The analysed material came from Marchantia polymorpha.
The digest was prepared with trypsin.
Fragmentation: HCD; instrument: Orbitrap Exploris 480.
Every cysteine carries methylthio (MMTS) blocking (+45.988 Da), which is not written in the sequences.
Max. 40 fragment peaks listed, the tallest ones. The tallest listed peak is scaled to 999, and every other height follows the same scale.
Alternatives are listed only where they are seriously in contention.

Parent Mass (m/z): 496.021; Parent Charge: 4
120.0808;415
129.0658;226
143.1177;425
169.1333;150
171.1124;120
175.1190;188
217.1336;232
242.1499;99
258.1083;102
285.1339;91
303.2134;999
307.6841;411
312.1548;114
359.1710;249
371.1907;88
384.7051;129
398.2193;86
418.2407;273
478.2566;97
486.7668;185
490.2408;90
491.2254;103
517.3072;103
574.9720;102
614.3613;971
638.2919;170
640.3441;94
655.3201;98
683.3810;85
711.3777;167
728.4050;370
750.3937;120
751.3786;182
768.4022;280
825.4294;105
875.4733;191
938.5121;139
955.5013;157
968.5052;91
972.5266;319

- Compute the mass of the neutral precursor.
  Neutral mass = 4 × (m/z − 1.00728) = 1980.055 Da.

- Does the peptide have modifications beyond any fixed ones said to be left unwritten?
  No, there is none to report.

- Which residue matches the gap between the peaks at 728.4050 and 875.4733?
  The spacing of 147.0683 matches phenylalanine (F), whose residue mass is 147.0684.

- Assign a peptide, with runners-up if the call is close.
  AGIQEIHFLPFNPVDKR
Probability: 0.99

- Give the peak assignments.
  120.08 imm F; 129.07 b2+; 143.12 internal GI-CO; 171.11 internal GI; 175.12 y1+; 242.15 b3+; 258.11 internal QE; 285.13 internal HF; 303.21 y2+; 307.68 y5++; 312.15 internal PVD; 359.17 internal PFN; 371.19 internal IQE; 398.22 internal IHF; 418.24 y3+; 478.26 y8-NH3++; 486.77 y8++; 517.31 y4+; 614.36 y5+; 711.38 y6-NH3+; 728.41 y6+; 875.47 y7+; 972.53 y8+

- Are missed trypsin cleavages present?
  1, after K16.